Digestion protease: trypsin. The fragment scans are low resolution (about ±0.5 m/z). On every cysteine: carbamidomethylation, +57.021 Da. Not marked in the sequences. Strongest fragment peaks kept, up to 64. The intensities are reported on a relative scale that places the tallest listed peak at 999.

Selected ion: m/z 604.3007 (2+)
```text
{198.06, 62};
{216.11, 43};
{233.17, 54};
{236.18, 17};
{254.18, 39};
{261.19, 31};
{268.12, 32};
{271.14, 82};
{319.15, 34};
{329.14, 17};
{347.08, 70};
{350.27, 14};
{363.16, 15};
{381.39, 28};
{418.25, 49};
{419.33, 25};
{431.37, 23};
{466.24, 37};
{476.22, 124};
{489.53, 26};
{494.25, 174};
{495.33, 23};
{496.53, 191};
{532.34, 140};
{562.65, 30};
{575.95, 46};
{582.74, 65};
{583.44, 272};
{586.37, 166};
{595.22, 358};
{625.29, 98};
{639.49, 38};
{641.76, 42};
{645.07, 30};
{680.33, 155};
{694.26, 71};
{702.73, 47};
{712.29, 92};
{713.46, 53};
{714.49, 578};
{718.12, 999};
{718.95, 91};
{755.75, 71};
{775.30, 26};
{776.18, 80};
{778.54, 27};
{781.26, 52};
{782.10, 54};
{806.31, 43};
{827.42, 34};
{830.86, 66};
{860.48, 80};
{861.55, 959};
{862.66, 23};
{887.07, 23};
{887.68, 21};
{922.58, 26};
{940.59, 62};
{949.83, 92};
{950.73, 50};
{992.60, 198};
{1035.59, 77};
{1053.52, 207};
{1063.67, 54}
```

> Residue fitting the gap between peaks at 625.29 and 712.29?
They sit 87.00 apart, and that matches serine (S) (residue mass 87.03).

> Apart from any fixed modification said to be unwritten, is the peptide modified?
Yes, the peptide carries a heavy SILAC label on K11.

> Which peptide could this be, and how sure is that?
GSAMFMSDLIK(+8.01)
Probability: 99%
Close rivals: -

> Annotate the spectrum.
{"y3": 381.39, "y4": 496.53, "y5": 583.44, "y6": 714.49, "y7": 861.55, "y7^2": 431.37, "y8": 992.60, "y9": 1063.67, "y9^2": 532.34, "y10^2": 575.95, "b3": 216.11, "b5": 494.25, "b6": 625.29, "b7": 712.29, "b8": 827.42, "b9": 940.59, "b10": 1053.52, "b3-H2O": 198.06, "b4-H2O": 329.14, "b5-H2O": 476.22, "b7-H2O": 694.26, "b10-H2O": 1035.59, "a4": 319.15, "a5": 466.24, "parent-H2O^2": 595.22, "b5 isotope": 495.33, "b7 isotope": 713.46, "y7 isotope": 862.66}